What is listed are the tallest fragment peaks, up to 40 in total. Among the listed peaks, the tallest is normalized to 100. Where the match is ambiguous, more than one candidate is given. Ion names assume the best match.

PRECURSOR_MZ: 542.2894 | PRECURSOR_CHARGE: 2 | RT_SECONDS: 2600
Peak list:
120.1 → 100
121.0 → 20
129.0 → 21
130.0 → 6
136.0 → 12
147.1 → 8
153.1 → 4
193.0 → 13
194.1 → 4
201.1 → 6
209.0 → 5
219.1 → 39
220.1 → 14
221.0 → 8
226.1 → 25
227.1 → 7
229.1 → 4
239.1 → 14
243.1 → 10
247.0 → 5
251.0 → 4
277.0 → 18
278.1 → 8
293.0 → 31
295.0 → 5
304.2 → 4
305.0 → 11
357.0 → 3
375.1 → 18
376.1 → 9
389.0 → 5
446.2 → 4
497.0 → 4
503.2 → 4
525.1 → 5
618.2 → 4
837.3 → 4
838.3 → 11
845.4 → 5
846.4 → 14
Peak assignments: y1-H2O+ at 129.0, imm. Y at 136.0, y1+ at 147.1, a2+ at 219.1, b2-H2O+ at 229.1, b2+ at 247.0, b3+ at 304.2, y3+ at 375.1, y4+ at 503.2, y7+ at 837.3
Proposed peptide: FVGYNKPMK
Match probability: 99%
PTMs: none
Elemental formula: C51H78N12O12S
Theoretical neutral mass: 1082.5583 Da
Precursor error: +5.5 ppm
Matched intensity: 24%
Protein match: Uncharacterized protein ORF125 (ORF125, F1D1E8)
Location: 189-197

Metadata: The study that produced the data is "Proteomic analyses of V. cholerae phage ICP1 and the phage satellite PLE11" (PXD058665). Organisms in this study: Vibrio cholerae O1 biovar El Tor str. N16961 and Vibrio phage ICP1_2006_E. Sample conditions: strain: ICP1_2006_Dha_E deltaCRISPR deltacas2-3; material: purified ICP1 virions; genotype: PLE-negative host; treatment: infection with ICP1_2006_Dha_E deltaCRISPR deltacas2-3 at MOI 2.5. Cleavage enzyme: trypsin. Fragment spectra were generated by HCD and measured on Orbitrap Fusion Lumos. Low-resolution MS/MS; allow 0.5 m/z on fragment masses.